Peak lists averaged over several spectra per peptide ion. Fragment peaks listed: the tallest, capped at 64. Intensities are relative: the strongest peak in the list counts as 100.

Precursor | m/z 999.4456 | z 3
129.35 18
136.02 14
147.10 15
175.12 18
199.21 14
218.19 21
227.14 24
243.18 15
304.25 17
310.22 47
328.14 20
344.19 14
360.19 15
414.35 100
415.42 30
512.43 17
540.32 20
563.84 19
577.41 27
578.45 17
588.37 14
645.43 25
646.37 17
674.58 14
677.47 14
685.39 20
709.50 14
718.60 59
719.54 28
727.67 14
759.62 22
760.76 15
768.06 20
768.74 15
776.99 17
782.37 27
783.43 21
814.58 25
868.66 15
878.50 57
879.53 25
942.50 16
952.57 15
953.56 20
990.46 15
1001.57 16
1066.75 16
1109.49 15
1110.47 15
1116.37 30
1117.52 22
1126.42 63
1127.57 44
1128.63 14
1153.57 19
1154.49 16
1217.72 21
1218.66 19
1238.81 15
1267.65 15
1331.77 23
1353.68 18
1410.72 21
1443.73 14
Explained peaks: 147.10 y1 +K, 218.19 y2 +A, 414.35 y4 +PV, 577.41 y5 +Y, 1001.57 y8 +M[Oxidation]NY, 1116.37 y9 +D, 1217.72 y10 +T, 1443.73 y12 +II, 540.32 b4, 1353.68 b12, 677.47 b12^2, 1109.49 b10-H2O, 1331.77 b23-H2O^2, 136.02 imm. Y, 415.42 y4 M+1, 1117.52 y9 M+1, 1218.66 y10 M+1
Peptide call: C[Carbamidomethyl]QNHPAC[Carbamidomethyl]SGN[Deamidated]PETVIITDM[Oxidation]NYYPVAK
Chance of being right: 80%
Lower-ranked matches: C[Carbamidomethyl]QNHPAC[Carbamidomethyl]SGNPETVIITDM[Oxidation]N[Deamidated]YYPVAK [10%]; C[Carbamidomethyl]QN[Deamidated]HPAC[Carbamidomethyl]SGNPETVIITDM[Oxidation]NYYPVAK [5%]

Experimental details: Organism(s): Zea mays. Dissociation method: HCD. MS2 resolution: low (0.5 m/z tolerance).